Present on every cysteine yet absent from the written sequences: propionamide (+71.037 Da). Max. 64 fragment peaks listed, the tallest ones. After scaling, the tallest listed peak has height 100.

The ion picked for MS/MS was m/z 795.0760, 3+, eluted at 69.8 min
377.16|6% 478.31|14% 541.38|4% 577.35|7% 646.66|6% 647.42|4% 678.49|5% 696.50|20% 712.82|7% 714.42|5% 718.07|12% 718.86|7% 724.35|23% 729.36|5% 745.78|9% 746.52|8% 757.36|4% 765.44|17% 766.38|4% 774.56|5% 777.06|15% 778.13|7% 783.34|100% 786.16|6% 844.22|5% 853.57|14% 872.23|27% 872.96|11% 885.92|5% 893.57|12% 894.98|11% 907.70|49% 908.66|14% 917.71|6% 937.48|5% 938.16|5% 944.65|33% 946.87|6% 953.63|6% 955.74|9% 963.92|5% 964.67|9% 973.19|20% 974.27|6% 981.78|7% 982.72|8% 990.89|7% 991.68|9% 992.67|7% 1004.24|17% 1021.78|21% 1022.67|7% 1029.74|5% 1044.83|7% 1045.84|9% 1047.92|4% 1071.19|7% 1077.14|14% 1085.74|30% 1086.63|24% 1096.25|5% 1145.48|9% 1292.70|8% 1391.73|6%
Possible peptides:
1. FAAIAEDAGADIFVVQSTVTTTR (almost certain)
Modified residues: none | Elemental formula: C105H167N27O36 | Theoretical neutral mass: 2382.2067 Da | Precursor mass error: -0.2 ppm | Bond coverage: 10 of 22 | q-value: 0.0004 | Order not shown by the fragments: F1-A5, E6-I12, T21-R23
Matched peaks: b19-H2O++ at 944.65; b14++ at 696.50; y7 at 765.44; b20++ at 1004.24; b17++ at 853.57; y4 at 478.31; y8 at 893.57; b18-H2O++ at 894.98; b15++ at 745.78; y18++ at 955.74; b21-H2O++ at 1045.84; b12 at 1145.48; b13 at 1292.70; y5 at 577.35; b19++ at 953.63; y3 at 377.16; b14 at 1391.73; y6 at 678.49; b22-H2O++ at 1096.25; y7 isotope at 766.38

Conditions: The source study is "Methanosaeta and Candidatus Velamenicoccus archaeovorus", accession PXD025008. Conditions of this sample: run type: fraction series; organism: Methanosaeta and Candidatus Velamenicoccus archaeovorus (enrichment culture); material: cells; medium: methanogenic medium with limonene as carbon source; extract: 10 000 S pellet (10kS cells); fraction: gel slice 02. The enzyme used for digestion was trypsin. How were the spectra acquired? On LTQ Orbitrap Velos, using CID. Expect fragment mass errors of up to 0.5 m/z.